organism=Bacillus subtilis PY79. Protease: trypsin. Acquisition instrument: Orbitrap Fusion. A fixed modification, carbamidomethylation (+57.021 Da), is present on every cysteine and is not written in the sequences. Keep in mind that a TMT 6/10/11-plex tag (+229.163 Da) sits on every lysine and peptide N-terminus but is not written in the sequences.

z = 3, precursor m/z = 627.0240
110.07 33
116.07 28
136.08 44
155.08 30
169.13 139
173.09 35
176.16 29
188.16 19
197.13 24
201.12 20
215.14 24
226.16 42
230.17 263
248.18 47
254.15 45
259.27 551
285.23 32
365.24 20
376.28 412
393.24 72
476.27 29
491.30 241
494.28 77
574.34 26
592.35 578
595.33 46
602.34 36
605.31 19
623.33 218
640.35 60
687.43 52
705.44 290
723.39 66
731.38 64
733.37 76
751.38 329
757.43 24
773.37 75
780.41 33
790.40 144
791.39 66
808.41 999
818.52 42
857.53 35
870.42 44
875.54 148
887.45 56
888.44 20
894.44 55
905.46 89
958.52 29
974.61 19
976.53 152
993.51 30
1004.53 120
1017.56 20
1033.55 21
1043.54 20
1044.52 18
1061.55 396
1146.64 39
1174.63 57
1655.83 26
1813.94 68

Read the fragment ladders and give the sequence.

With m/z 627.0240 and charge 3+, the precursor has a neutral mass of 1878.050 Da.

y ions, from the C-terminus, starting at water plus a proton (19.018):
y1 376.28: +357.26 = K(+229.16)
y2 491.30: +115.02 = D
y3 592.35: +101.05 = T
y4 705.44: +113.09 = L/I
y5 818.52: +113.08 = L/I
y6 875.54: +57.02 = G
y7 974.61: +99.07 = V
What remains between the final y ion and the whole peptide (MH+)? 904.45 = a gap of unknown composition

b series, read from the N-terminus, starting from a proton (1.007):
b1 393.24: +392.23 = Y with the terminal +229.16
b2 494.28: +101.04 = T
b3 623.33: +129.05 = E
b4 751.38: +128.05 = Q
b5 808.41: +57.03 = G
b6 905.46: +97.05 = P
b7 1004.53: +99.07 = V
b8 1061.55: +57.02 = G
b9 1174.63: +113.08 = L/I

Matched peptide: YTEQGPVGLLTDK. Calculated mass: 1878.050 Da. The ladders do not distinguish L from I.

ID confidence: secure
Fragment assignments: 376.28 -> y1; 491.30 -> y2; 592.35 -> y3; 705.44 -> y4; 818.52 -> y5; 875.54 -> y6; 974.61 -> y7; 393.24 -> b1; 494.28 -> b2; 623.33 -> b3; 751.38 -> b4; 808.41 -> b5; 905.46 -> b6; 1004.53 -> b7; 1061.55 -> b8; 1174.63 -> b9; 574.34 -> y3-H2O; 687.43 -> y4-H2O; 857.53 -> y6-H2O; 476.27 -> b2-H2O; 605.31 -> b3-H2O; 733.37 -> b4-H2O; 790.40 -> b5-H2O; 791.39 -> b5-NH3; 887.45 -> b6-H2O; 888.44 -> b6-NH3; 1043.54 -> b8-H2O; 1044.52 -> b8-NH3; 365.24 -> a1; 595.33 -> a3; 723.39 -> a4; 780.41 -> a5; 976.53 -> a7; 1033.55 -> a8; 1146.64 -> a9; 155.08 -> GP internal; 169.13 -> PV-CO internal; 197.13 -> PV internal; 215.14 -> LT internal; 254.15 -> GPV internal; 136.08 -> imm Y; 230.17 -> whole tag